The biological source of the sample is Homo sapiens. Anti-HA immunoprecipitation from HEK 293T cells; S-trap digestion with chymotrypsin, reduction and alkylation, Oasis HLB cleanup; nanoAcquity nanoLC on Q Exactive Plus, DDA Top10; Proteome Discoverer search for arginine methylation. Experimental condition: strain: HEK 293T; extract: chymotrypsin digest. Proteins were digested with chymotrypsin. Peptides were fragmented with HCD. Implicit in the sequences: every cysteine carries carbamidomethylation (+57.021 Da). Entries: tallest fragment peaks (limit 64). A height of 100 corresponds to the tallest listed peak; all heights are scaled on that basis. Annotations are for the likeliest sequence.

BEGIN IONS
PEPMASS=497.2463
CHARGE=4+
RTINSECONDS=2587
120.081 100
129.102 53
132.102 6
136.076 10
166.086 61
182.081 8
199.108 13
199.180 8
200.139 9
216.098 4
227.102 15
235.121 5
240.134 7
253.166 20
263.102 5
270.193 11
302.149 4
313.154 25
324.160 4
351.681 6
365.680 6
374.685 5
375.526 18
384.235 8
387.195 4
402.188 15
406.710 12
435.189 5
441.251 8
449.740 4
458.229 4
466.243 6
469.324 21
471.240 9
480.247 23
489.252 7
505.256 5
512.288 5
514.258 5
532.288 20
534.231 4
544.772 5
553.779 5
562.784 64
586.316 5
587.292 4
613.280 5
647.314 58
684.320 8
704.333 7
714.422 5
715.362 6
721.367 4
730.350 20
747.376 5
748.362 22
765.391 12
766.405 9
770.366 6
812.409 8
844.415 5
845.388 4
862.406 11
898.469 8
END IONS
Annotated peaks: 120.081: F immonium; 166.086: y1; 199.108: internal-PE-CO; 200.139: internal-AK; 216.098: internal-TN; 227.102: internal-PE; 253.166: b2-NH3; 263.102: internal-FD; 270.193: b2; 313.154: y2; 324.160: b5^2; 365.680: b6-H2O^2; 374.685: b6^2; 375.526: y9^3; 441.251: y3; 449.740: y7^2; 505.256: y8-H2O^2; 512.288: y4; 514.258: y8^2; 532.288: b4; 534.231: internal-RFDD; 553.779: y9-H2O^2; 562.784: y9^2; 613.280: internal-PEKEE; 647.314: b5; 684.320: internal-PEKEEA; 730.350: b6-H2O; 748.362: b6; 770.366: y6; 862.406: b7; 898.469: y7
Suggested sequence: LRFDDTNPEKEEAKFF
Estimated confidence: 99%
Elemental formula: C90H132N22O29; Mass error: +1.5 ppm; Explained intensity: 65%; Bonds covered: 12 of 15; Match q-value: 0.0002; From protein: Glutamine--tRNA ligase (QARS1, P47897); Location: 300-315; Precursor neutral mass: 1984.956 Da; Residues whose order the peaks leave open: L1-R2, F3-D4